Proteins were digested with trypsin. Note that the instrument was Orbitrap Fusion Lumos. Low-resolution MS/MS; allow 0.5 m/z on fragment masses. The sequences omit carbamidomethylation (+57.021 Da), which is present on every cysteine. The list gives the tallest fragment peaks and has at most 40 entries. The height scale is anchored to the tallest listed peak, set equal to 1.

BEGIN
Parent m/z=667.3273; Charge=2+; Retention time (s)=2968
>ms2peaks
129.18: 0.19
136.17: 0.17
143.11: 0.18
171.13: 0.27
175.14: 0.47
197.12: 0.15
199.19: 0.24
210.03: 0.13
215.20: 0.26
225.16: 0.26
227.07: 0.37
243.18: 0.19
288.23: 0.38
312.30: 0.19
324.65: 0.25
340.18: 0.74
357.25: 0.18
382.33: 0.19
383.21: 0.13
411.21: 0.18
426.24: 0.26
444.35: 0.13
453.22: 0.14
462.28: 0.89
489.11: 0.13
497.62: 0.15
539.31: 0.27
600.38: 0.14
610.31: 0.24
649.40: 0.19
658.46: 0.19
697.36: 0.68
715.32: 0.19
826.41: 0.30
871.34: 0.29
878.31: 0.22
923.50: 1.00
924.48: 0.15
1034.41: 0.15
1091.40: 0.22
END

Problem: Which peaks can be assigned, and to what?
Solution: 175.14 = y1 | 426.24 = y3 | 539.31 = y4 | 610.31 = y5 | 697.36 = y6 | 826.41 = y7 | 923.50 = y8 | 462.28 = y8++ | 225.16 = b2 | 340.18 = b3 | 411.21 = b4 | 197.12 = a2 | 312.30 = y2 or a3 | 658.46 = prec-H2O++ | 924.48 = y8 iso1

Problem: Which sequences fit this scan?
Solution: [Gln->pyro-Glu]-QLDAPESALNHR
Confidence: 0.99